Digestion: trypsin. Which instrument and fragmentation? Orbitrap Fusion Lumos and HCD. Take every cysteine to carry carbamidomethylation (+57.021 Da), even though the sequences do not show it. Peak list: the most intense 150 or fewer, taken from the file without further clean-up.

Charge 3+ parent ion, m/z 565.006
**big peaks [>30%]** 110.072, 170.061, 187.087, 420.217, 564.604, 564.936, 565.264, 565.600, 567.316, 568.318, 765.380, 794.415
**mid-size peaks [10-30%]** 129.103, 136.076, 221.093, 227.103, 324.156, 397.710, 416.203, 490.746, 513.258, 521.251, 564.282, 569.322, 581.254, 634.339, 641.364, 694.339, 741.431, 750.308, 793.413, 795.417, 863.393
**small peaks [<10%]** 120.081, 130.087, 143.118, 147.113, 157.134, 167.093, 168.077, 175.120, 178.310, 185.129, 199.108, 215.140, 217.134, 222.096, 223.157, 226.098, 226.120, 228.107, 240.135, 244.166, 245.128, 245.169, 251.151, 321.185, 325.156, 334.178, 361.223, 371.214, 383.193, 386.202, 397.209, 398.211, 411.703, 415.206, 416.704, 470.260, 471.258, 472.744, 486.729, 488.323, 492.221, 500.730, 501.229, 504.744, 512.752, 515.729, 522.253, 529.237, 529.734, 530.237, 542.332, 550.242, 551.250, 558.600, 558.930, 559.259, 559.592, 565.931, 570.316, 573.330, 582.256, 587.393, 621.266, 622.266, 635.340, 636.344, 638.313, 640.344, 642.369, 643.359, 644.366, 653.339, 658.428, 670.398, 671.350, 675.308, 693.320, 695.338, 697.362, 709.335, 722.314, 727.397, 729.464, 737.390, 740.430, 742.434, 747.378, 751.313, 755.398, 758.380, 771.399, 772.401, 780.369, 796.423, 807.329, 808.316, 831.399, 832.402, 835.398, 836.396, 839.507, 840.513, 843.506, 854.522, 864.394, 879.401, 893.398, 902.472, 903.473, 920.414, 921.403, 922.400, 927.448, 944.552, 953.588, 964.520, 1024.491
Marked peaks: 129.10 (y1-H2O), 130.09 (y1-NH3), 147.11 (y1), 321.19 (y7++), 371.21 (b8++), 470.26 (y5-NH3), 542.33 (b6), 641.36 (y7), 642.37 (y7 13C), 670.40 (b7), 740.43 (y8), 741.43 (b8), 742.43 (b8 13C), 839.51 (y9), 840.51 (y9 13C), 854.52 (b9), 953.59 (b10)
Top candidate: KVASGVQAIVVPGSGPVK (90%)
Formula: C76H133N21O22; Calculated mass: 1691.9934 Da; Bonds covered: 7 of 17; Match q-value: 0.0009; Order not shown by the fragments: K1-V6, P12-V17